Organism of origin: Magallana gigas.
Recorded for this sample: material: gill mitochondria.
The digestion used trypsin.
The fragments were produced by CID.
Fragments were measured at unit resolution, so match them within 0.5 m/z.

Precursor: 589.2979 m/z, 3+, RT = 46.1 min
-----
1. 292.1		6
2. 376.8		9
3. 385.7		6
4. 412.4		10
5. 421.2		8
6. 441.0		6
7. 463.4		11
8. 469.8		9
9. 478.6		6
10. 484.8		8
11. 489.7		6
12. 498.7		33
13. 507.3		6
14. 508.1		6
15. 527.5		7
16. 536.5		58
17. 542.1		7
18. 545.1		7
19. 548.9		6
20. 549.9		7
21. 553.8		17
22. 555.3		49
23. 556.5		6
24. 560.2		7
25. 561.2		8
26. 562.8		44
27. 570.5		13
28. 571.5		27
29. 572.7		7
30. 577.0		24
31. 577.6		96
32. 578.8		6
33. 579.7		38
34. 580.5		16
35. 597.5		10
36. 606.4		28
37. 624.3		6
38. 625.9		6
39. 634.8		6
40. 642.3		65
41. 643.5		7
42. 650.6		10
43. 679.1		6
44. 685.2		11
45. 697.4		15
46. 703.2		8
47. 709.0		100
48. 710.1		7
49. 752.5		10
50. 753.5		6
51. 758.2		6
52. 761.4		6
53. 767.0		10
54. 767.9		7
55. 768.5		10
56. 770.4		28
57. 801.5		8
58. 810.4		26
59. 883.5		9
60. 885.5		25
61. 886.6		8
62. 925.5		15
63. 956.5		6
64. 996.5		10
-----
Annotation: 385.7 = y7 2+ | 412.4 = y8-H2O 2+ | 421.2 = y8 2+ | 463.4 = b8 2+ | 469.8 = y9-H2O 2+ | 498.7 = b9 2+ | 553.8 = b10-H2O 2+ | 555.3 = y5 | 562.8 = b10 2+ | 597.5 = b11-H2O 2+ | 606.4 = b11 2+ | 624.3 = y6-H2O | 634.8 = b12 2+ | 642.3 = y6 | 643.5 = y6 iso1 | 685.2 = b13 2+ | 697.4 = b6 | 752.5 = y7-H2O | 767.0 = b14 2+ | 770.4 = y7 | 801.5 = b15-H2O 2+ | 810.4 = b7 or b15 2+ | 925.5 = b8 | 956.5 = y9 | 996.5 = b9
Possible peptides:
  LIHDAFLDAQSGTYSK (confidence 99%)
Modifications: none
Chemical formula: C79H120N20O26
Monoisotopic mass: 1764.8683 Da
Mass error: +2.0 ppm
Intensity explained: 43%
Neutral mass: 1764.872 Da